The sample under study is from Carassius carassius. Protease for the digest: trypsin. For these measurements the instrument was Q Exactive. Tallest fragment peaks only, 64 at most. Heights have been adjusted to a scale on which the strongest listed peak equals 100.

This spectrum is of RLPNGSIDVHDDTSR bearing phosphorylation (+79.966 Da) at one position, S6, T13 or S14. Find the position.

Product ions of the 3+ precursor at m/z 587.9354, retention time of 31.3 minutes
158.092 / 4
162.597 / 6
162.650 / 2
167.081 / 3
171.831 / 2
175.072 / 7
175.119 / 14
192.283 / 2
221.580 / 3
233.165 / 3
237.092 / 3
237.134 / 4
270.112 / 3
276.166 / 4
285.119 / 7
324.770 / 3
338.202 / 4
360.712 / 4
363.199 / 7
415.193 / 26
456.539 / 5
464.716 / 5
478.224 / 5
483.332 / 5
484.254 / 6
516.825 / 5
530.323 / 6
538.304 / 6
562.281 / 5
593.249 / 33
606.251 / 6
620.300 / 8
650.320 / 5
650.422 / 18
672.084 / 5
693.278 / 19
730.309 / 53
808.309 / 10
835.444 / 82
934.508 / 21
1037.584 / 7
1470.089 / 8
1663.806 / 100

It sits on S6: RLPNGS[Phospho]IDVHDDTSR. S6 fits y7^2 at 415.193, y5 at 593.249 and y6 at 730.309; the alternative, T13, fails to. A fit to y7^2 at 415.193, y5 at 593.249 and y6 at 730.309 is obtained with S6 and not with S14.

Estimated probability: 0.99
Labelled peaks:
835.444,b8-H3PO4
730.309,y6
593.249,y5
415.193,y7^2
934.508,b9-H3PO4
175.119,y1
363.199,y3
538.304,b5
478.224,y4
360.712,b7-H3PO4^2
158.092,y1-NH3
237.134,internal VH